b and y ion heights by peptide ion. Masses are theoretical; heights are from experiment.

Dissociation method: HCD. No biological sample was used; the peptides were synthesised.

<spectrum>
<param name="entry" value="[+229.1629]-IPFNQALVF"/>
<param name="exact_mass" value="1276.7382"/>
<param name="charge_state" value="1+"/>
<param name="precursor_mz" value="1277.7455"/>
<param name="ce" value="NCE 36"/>
<productMz>265.155 343.254 440.307 587.375 701.418 829.477 900.514 1013.598 1112.667</productMz>
<int>10 999 90 120 230 370 350 140 30</int>
<label>"y2" "b1" "b2" "b3" "b4" "b5" "b6" "b7" "b8"</label>
</spectrum>

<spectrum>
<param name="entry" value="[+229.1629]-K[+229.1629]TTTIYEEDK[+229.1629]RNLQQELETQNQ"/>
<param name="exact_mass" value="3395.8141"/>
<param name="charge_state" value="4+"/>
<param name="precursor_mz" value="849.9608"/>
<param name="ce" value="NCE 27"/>
<productMz>147.076 261.119 770.419 929.503</productMz>
<int>500 999 999 500</int>
<label>"y1" "y2" "b9²⁺" "y13²⁺"</label>
</spectrum>

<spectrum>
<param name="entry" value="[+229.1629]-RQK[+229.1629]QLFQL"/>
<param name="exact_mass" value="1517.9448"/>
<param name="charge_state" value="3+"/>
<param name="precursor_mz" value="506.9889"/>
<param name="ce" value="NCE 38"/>
<productMz>132.102 193.639 260.160 386.271 436.298 500.327 556.869 630.403 694.432</productMz>
<int>611 222 222 111 611 666 943 999 222</int>
<label>"y1" "b1²⁺" "y2" "b1" "b3²⁺" "b4²⁺" "b5²⁺" "b6²⁺" "b7²⁺"</label>
</spectrum>

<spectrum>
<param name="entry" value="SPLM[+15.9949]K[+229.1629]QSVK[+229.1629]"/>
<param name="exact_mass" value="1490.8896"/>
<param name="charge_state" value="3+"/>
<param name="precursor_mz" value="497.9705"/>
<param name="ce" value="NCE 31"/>
<productMz>185.092 298.176 345.721 376.276 401.738 445.212 465.768 475.344 509.284 524.350 558.818 562.376 597.868 654.410 690.435 802.469</productMz>
<int>270 170 30 939 360 50 300 490 130 749 60 999 809 430 509 90</int>
<label>"b2" "b3" "y4²⁺" "y1" "b5²⁺" "b4" "b6²⁺" "y2" "b7²⁺" "y5²⁺" "b8²⁺" "y3" "y6²⁺" "y7²⁺" "y4" "b5"</label>
</spectrum>

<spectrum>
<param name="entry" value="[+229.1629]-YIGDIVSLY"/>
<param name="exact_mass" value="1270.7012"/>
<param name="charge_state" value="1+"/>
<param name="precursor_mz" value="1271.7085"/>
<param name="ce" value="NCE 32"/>
<productMz>393.234 506.318 563.339 678.366 791.450 890.518 977.551 1090.635</productMz>
<int>230 170 60 999 420 350 230 70</int>
<label>"b1" "b2" "b3" "b4" "b5" "b6" "b7" "b8"</label>
</spectrum>

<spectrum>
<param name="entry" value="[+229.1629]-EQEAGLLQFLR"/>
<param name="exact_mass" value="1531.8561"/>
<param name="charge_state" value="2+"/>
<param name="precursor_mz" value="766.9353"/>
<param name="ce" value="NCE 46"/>
<productMz>175.119 288.203 359.213 435.271 459.282 487.271 563.330 616.314 676.414 687.351 744.373 789.498 846.520 857.457 917.557 970.541 1046.599 1098.599 1174.658</productMz>
<int>589 80 350 80 90 240 70 360 50 230 999 30 70 509 150 140 40 40 70</int>
<label>"y1" "y2" "b1" "y3" "y8²⁺" "b2" "y4" "b3" "y5" "b4" "b5" "y6" "y7" "b6" "y8" "b7" "y9" "b8" "y10"</label>
</spectrum>